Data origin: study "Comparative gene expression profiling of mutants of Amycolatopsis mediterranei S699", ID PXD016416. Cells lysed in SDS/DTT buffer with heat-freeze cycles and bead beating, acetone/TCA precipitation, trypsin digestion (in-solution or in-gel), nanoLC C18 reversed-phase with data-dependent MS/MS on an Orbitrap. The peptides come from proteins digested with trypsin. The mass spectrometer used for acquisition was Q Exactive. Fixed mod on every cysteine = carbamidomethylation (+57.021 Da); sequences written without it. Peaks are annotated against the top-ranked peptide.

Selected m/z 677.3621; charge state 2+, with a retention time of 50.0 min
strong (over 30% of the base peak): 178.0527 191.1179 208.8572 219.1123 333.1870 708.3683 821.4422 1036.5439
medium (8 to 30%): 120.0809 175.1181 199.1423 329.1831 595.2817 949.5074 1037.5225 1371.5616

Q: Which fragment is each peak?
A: y1 +R (175.1181), y3 +GT (333.1870), y5 +FD (595.2817), y6 +L (708.3683), y7 +I (821.4422), y8 +Q (949.5074), y9 +S (1036.5439), b2 +AF (219.1123), a2 (191.1179), internal SQI (329.1831), immonium F (120.0809)

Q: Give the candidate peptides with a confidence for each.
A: AFVSQILFDGTR
Posterior probability: 99%

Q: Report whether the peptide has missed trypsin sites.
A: No missed sites.

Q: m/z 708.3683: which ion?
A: Peak at m/z 708.3683, assigned y6: the last 6 residues (LFDGTR), charge 1+.

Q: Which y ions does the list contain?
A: y1, y3, y5, y6, y7, y8 and y9.